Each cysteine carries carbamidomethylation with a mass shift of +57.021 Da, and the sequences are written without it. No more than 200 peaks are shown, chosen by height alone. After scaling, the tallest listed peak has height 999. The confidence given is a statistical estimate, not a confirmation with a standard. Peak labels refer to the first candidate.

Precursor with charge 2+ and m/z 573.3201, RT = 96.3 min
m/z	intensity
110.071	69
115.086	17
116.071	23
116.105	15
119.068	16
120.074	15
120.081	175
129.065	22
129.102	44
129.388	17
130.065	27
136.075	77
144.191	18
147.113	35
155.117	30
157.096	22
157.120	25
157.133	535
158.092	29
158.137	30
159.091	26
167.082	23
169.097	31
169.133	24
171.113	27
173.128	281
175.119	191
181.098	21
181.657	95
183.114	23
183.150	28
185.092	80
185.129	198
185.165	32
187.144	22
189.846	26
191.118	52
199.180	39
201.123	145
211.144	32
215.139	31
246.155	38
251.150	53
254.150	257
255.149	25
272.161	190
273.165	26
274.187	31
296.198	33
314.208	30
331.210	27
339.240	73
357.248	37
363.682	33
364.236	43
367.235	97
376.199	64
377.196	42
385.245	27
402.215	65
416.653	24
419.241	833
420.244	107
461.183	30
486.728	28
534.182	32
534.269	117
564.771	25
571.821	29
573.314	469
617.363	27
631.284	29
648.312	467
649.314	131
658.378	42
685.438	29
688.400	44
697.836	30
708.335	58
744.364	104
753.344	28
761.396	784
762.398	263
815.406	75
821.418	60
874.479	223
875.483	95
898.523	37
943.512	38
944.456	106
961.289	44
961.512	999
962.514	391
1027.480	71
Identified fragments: 175.119 (y1 +R) | 419.241 (y3 +PF) | 534.269 (y4 +D) | 648.312 (y5 +N) | 761.396 (y6 +L) | 874.479 (y7 +I) | 961.512 (y8 +S) | 185.129 (b2 +AL) | 272.161 (b3 +S) | 385.245 (b4 +I) | 158.092 (y1-NH3) | 402.215 (y3-NH3) | 631.284 (y5-NH3) | 744.364 (y6-NH3) | 254.150 (b3-H2O) | 367.235 (b4-H2O) | 157.133 (a2) | 357.248 (a4) | 173.128 (LS-CO internal) | 183.114 (LS-H2O internal) | 201.123 (LS internal) | 296.198 (LSI-H2O internal) | 314.208 (LSI internal) | 120.081 (F immonium) | 158.137 (a2 iso1) | 273.165 (b3 iso1) | 420.244 (y3 iso1) | 649.314 (y5 iso1) | 762.398 (y6 iso1) | 875.483 (y7 iso1) | 962.514 (y8 iso1)
Assignment: ALSILNDPFR
Estimated probability: 0.99
Runners-up: none
Modified residues: none; Molecular formula: C52H84N14O15; Monoisotopic mass: 1144.6241 Da; Protein: Possible lipoprotein peptidase LpqM (lpqM, P96265); Residues: 47-56; Organism: Mycobacterium tuberculosis; Residues the ladder does not order: A1-L2, P8-F9
Probably co-isolated: AVHVGDELPLAELTVR (3+), giving 171.113 (b2) | 274.187 (y2) | 617.363 (y5) | 688.400 (y6) | 708.335 (b7) | 821.418 (b8)

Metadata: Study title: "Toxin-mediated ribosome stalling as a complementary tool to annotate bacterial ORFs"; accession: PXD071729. The biological material was derived from Mycobacterium tuberculosis H37Rv. The sample was digested using trypsin. Instrument of acquisition: Orbitrap Eclipse.